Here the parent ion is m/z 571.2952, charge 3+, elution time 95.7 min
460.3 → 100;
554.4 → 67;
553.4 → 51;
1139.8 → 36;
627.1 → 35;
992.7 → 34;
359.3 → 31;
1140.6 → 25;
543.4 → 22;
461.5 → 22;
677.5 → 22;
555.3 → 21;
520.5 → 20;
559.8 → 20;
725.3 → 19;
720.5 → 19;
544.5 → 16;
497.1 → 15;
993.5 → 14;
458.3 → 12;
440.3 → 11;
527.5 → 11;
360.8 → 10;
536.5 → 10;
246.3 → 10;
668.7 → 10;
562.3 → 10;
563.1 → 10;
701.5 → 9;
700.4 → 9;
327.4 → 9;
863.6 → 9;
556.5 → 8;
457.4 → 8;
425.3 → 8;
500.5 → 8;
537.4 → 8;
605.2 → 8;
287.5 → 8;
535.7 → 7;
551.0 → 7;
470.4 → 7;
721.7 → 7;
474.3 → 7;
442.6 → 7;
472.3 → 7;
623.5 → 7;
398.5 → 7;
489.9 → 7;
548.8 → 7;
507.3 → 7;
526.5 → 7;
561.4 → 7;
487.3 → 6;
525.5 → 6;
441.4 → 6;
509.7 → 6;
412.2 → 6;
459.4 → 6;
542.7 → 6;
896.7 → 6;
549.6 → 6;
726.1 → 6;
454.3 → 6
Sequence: APGTPEFYEFITLAR (99%)
Modifications: none
Monoisotopic mass: 1710.8617 Da
Precursor mass error: +1.2 ppm
Cleavages seen: 9 of 14
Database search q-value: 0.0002
Species: Myxococcus xanthus
Stretches of unproven order: A1-T4, P5-E6, A14-R15
Peaks accounted for: y(2) = 246.3, y(5)++ = 287.5, b(4) = 327.4, y(3) = 359.3, y(6)++ = 360.8, y(7)++ = 425.3, y(4) = 460.3, y(4) 13C = 461.5, b(9)++ = 497.1, b(6) = 553.4, b(10)-H2O++ = 561.4, b(11)++ = 627.1, b(12)++ = 677.5, b(7) = 700.4, y(6) = 720.5, y(6) 13C = 721.7, b(8) = 863.6, b(9) = 992.7, b(10) = 1139.8, b(10) 13C = 1140.6

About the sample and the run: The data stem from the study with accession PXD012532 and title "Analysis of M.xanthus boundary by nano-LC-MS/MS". In terms of species, the sample is from Myxococcus xanthus DK 1622. The sample: strain: DK1622; material: colony cells from interaction zone; medium: CTT agar (1.5%); pairing: wild type with wild type (non-boundary); genotype: wild type. Digest: trypsin. How were the spectra acquired? On LTQ Orbitrap Velos, using CID. Fragments were measured at unit resolution, so match them within 0.5 m/z.